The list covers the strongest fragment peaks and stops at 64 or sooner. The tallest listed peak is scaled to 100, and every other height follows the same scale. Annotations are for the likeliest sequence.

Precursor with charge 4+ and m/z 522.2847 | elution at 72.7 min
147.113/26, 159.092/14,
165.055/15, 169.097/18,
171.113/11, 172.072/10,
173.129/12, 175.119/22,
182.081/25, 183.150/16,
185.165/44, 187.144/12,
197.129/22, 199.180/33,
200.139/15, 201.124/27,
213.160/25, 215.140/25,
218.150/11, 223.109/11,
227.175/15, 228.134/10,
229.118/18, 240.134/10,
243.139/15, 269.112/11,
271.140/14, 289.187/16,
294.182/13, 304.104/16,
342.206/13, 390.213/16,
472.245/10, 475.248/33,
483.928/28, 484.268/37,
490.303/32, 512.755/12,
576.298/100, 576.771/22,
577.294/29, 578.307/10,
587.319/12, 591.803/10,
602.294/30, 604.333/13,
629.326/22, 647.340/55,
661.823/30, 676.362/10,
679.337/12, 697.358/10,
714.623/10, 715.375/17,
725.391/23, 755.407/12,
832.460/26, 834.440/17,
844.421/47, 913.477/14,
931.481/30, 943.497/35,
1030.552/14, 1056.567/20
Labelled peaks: 147.113 is y1 | 200.139 is y2-H2O | 201.124 is y2-NH3 | 218.150 is y2 | 271.140 is internal-VGN | 289.187 is y3 | 390.213 is b3 | 472.245 is b8++ | 475.248 is y5 | 576.298 is y6 | 602.294 is b5 | 629.326 is y7-H2O | 647.340 is y7 | 697.358 is b6-H2O | 715.375 is b6 | 844.421 is b7 | 913.477 is y10-H2O | 931.481 is y10 | 943.497 is b8 | 1030.552 is y11 | 1056.567 is b9
Peptide: NKFPDLEVIVGNIATGEAAK (99%)
Calculated monoisotopic mass: 2085.1106 Da | Explained intensity: 42% | Cleavages seen: 13 of 19 | Measured neutral mass: 2085.110 Da | Residues whose order the peaks leave open: N1-F3, P4-D5, G11-I13, G16-E17

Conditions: organism=Maribacter sp. MAR_2009_72. Sample details: strain: MAR_2009_72 (DSM 29384); material: cells; medium: HaHa_100V with 0.3 g/L casamino acids; treatment: galactose; dose: 2 g/L; time: harvest at OD600 0.25. Proteolysis was carried out with trypsin. Instrument = Q Exactive HF; fragmentation = HCD.